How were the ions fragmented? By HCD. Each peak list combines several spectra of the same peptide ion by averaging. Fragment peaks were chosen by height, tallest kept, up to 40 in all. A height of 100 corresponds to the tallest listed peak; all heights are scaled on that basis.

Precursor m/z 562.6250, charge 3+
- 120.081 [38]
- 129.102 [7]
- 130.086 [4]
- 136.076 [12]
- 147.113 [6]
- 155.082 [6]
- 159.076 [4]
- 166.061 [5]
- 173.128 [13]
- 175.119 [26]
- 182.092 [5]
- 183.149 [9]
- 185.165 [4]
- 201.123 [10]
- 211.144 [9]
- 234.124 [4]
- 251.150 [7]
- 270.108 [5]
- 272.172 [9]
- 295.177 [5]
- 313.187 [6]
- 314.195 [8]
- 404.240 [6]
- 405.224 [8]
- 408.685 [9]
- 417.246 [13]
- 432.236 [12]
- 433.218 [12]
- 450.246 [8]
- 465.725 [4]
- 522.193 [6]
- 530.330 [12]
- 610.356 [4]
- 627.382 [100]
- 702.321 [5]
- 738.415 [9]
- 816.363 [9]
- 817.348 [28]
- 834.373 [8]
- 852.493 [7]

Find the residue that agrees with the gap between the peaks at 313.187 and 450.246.
The gap amounts to 137.059; the matching residue is histidine (H) at residue mass 137.059.

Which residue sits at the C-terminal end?
That is arginine (R).

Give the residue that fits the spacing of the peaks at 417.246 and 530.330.
The separation is 113.084, consistent with leucine or isoleucine (L/I) at residue mass 113.084.

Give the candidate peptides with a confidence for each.
QAIHPGDDPQPLIER (near certain, 99%)

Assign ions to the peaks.
627.38 -> y5, 817.35 -> b8-NH3, 175.12 -> y1, 417.25 -> y3, 530.33 -> y4, 432.24 -> b4-H2O, 433.22 -> b4-NH3, 211.14 -> internal-PL, 738.42 -> y6-NH3, 408.69 -> b8-H2O++, 816.36 -> b8-H2O, 183.15 -> internal-PL-CO, 314.20 -> y5++, 450.25 -> b4, 405.22 -> internal-IHPG, 834.37 -> b8, 852.49 -> y7, 251.15 -> internal-IH, 155.08 -> internal-PG, 313.19 -> b3, 295.18 -> b3-H2O, 182.09 -> b2-H2O, 270.11 -> internal-PGD, 702.32 -> b7-NH3, 610.36 -> y5-NH3

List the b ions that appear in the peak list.
b3, b4 and b8.

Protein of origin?
2-oxoadipate dioxygenase/decarboxylase (ydcJ, P76097), residues 361 to 375.

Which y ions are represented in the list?
y1, y3, y4, y5 and y7.

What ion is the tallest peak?
Peak at m/z 627.382, assigned y5: the last 5 residues (PLIER), charge 1+.